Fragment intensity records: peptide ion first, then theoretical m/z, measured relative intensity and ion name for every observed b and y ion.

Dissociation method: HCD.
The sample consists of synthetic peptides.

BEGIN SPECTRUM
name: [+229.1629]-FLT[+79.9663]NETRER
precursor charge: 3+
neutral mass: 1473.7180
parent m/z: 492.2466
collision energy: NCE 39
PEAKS
m/z 175.119 (I 42)(y1) m/z 230.635 (I 3)(y3(2+)) m/z 281.159 (I 100)(y4(2+)) m/z 304.162 (I 16)(y2) m/z 345.680 (I 3)(y5(2+)) m/z 377.239 (I 52)(b1) m/z 402.702 (I 9)(y6(2+)) m/z 460.263 (I 72)(y3) m/z 490.323 (I 19)(b2) m/z 561.310 (I 4)(y4)
END SPECTRUM

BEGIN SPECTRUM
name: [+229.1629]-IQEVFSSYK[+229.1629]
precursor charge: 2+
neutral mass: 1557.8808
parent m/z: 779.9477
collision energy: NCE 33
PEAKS
m/z 343.254 (I 100)(b1) m/z 376.276 (I 51)(y1) m/z 471.313 (I 53)(b2) m/z 539.339 (I 33)(y2) m/z 600.355 (I 78)(b3) m/z 626.371 (I 29)(y3) m/z 699.424 (I 63)(b4) m/z 713.403 (I 60)(y4) m/z 846.492 (I 34)(b5) m/z 860.472 (I 73)(y5)
m/z 933.524 (I 18)(b6) m/z 959.540 (I 37)(y6) m/z 1020.556 (I 12)(b7) m/z 1088.583 (I 21)(y7) m/z 1183.620 (I 7)(b8) m/z 1216.641 (I 39)(y8)
END SPECTRUM

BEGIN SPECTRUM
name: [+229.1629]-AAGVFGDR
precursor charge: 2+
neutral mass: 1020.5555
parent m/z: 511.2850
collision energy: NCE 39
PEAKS
m/z 175.119 (I 100)(y1) m/z 290.146 (I 3)(y2) m/z 301.207 (I 24)(b1) m/z 347.167 (I 4)(y3) m/z 372.244 (I 12)(b2) m/z 429.266 (I 33)(b3) m/z 494.236 (I 5)(y4) m/z 528.334 (I 50)(b4) m/z 593.304 (I 2)(y5) m/z 650.326 (I 6)(y6)
m/z 675.403 (I 10)(b5) m/z 721.363 (I 11)(y7) m/z 732.424 (I 5)(b6) m/z 847.451 (I 19)(b7)
END SPECTRUM

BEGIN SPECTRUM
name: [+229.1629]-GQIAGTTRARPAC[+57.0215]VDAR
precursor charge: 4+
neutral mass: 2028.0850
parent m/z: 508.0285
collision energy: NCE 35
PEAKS
m/z 175.119 (I 9)(y1) m/z 246.156 (I 90)(y2) m/z 287.192 (I 1)(b1) m/z 361.183 (I 3)(y3) m/z 414.581 (I 3)(b10(3+)) m/z 415.250 (I 24)(b2) m/z 460.251 (I 3)(y4) m/z 523.954 (I 3)(b13(3+)) m/z 528.334 (I 15)(b3) m/z 556.977 (I 1)(b14(3+))
m/z 595.319 (I 100)(b15(3+)) m/z 599.371 (I 4)(b4) m/z 618.998 (I 4)(b16(3+)) m/z 620.282 (I 4)(y5) m/z 656.393 (I 3)(b5) m/z 691.319 (I 1)(y6) m/z 788.372 (I 4)(y7)
END SPECTRUM

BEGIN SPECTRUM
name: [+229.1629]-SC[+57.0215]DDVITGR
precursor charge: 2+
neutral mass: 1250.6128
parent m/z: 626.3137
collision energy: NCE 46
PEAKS
m/z 175.119 (I 29)(y1) m/z 232.140 (I 10)(y2) m/z 317.202 (I 8)(b1) m/z 333.188 (I 9)(y3) m/z 446.272 (I 7)(y4) m/z 477.233 (I 6)(b2) m/z 545.341 (I 34)(y5) m/z 592.260 (I 19)(b3) m/z 660.367 (I 15)(y6) m/z 707.287 (I 100)(b4)
m/z 775.394 (I 2)(y7) m/z 806.355 (I 17)(b5) m/z 919.439 (I 2)(b6) m/z 935.425 (I 2)(y8)
END SPECTRUM

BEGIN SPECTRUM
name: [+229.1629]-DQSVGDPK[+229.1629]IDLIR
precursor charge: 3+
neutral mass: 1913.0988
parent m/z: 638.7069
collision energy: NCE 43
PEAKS
m/z 175.119 (I 68)(y1) m/z 288.203 (I 8)(y2) m/z 345.197 (I 46)(b1) m/z 401.287 (I 79)(y3) m/z 473.256 (I 25)(b2) m/z 493.832 (I 2)(y6(2+)) m/z 516.314 (I 8)(y4) m/z 542.358 (I 100)(y7(2+)) m/z 560.288 (I 36)(b3) m/z 628.382 (I 1)(y9(2+))
m/z 629.398 (I 7)(y5) m/z 643.361 (I 6)(b8(2+)) m/z 659.356 (I 10)(b4) m/z 716.378 (I 11)(b5) m/z 721.432 (I 2)(y11(2+)) m/z 757.417 (I 23)(b10(2+)) m/z 785.462 (I 2)(y12(2+)) m/z 813.959 (I 2)(b11(2+)) m/z 831.405 (I 70)(b6) m/z 1083.709 (I 9)(y7)
m/z 1255.757 (I 1)(y9)
END SPECTRUM

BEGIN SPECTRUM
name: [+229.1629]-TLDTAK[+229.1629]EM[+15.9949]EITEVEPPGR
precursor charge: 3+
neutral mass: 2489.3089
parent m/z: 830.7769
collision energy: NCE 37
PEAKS
m/z 175.119 (I 12)(y1) m/z 232.140 (I 1)(y2) m/z 329.193 (I 5)(y3) m/z 331.218 (I 10)(b1) m/z 426.246 (I 100)(y4) m/z 444.302 (I 5)(b2) m/z 544.839 (I 10)(b6(2+)) m/z 555.289 (I 3)(y5) m/z 559.329 (I 28)(b3) m/z 609.361 (I 15)(b7(2+))
m/z 654.357 (I 7)(y6) m/z 660.377 (I 3)(b4) m/z 682.878 (I 1)(b8(2+)) m/z 731.414 (I 3)(b5) m/z 747.400 (I 5)(b9(2+)) m/z 783.400 (I 5)(y7) m/z 803.942 (I 3)(b10(2+)) m/z 854.466 (I 1)(b11(2+)) m/z 884.447 (I 10)(y8) m/z 918.987 (I 6)(b12(2+))
m/z 968.521 (I 2)(b13(2+)) m/z 997.531 (I 3)(y9) m/z 1033.042 (I 3)(b14(2+)) m/z 1126.574 (I 7)(y10)
END SPECTRUM

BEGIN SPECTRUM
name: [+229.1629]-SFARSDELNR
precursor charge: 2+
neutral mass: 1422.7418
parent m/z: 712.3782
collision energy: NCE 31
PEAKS
m/z 175.119 (I 51)(y1) m/z 289.162 (I 4)(y2) m/z 317.202 (I 4)(b1) m/z 402.246 (I 39)(y3) m/z 447.238 (I 7)(b6(2+)) m/z 464.271 (I 5)(b2) m/z 511.759 (I 5)(b7(2+)) m/z 531.289 (I 92)(y4) m/z 535.308 (I 5)(b3) m/z 554.281 (I 6)(y9(2+))
m/z 625.322 (I 17)(b9(2+)) m/z 646.315 (I 5)(y5) m/z 733.348 (I 12)(y6) m/z 893.468 (I 100)(b6) m/z 1022.510 (I 25)(b7) m/z 1135.594 (I 4)(b8) m/z 1249.637 (I 45)(b9)
END SPECTRUM

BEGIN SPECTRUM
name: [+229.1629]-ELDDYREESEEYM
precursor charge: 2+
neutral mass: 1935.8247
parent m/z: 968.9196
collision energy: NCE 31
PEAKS
m/z 150.058 (I 5)(y1) m/z 313.122 (I 15)(y2) m/z 359.213 (I 24)(b1) m/z 472.297 (I 9)(b2) m/z 511.261 (I 11)(b6(2+)) m/z 575.783 (I 7)(b7(2+)) m/z 587.324 (I 40)(b3) m/z 640.304 (I 19)(b8(2+)) m/z 683.820 (I 4)(b9(2+)) m/z 702.351 (I 100)(b4)
m/z 748.341 (I 25)(b10(2+)) m/z 812.862 (I 65)(b11(2+)) m/z 865.414 (I 6)(b5) m/z 894.394 (I 35)(b12(2+)) m/z 1021.515 (I 2)(b6) m/z 1072.425 (I 2)(y8) m/z 1235.489 (I 42)(y9) m/z 1350.515 (I 11)(y10) m/z 1465.542 (I 2)(y11) m/z 1578.626 (I 2)(y12)
m/z 1624.718 (I 2)(b11)
END SPECTRUM

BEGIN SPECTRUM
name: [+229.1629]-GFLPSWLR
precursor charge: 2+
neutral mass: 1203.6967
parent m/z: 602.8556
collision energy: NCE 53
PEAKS
m/z 175.119 (I 61)(y1) m/z 287.192 (I 52)(b1) m/z 288.203 (I 9)(y2) m/z 434.260 (I 100)(b2) m/z 474.282 (I 3)(y3) m/z 547.344 (I 59)(b3) m/z 561.314 (I 1)(y4) m/z 644.397 (I 4)(b4) m/z 658.367 (I 6)(y5) m/z 731.429 (I 8)(b5)
m/z 771.451 (I 1)(y6)
END SPECTRUM

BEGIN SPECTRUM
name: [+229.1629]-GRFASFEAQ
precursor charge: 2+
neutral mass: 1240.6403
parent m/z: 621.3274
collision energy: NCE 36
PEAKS
m/z 147.076 (I 40)(y1) m/z 218.114 (I 15)(y2) m/z 331.203 (I 2)(b4(2+)) m/z 374.719 (I 8)(b5(2+)) m/z 443.293 (I 4)(b2) m/z 448.253 (I 10)(b6(2+)) m/z 512.774 (I 100)(b7(2+)) m/z 548.293 (I 32)(b8(2+)) m/z 590.361 (I 2)(b3) m/z 661.398 (I 2)(b4)
m/z 748.430 (I 8)(b5) m/z 895.499 (I 9)(b6) m/z 1024.541 (I 39)(b7) m/z 1095.578 (I 11)(b8)
END SPECTRUM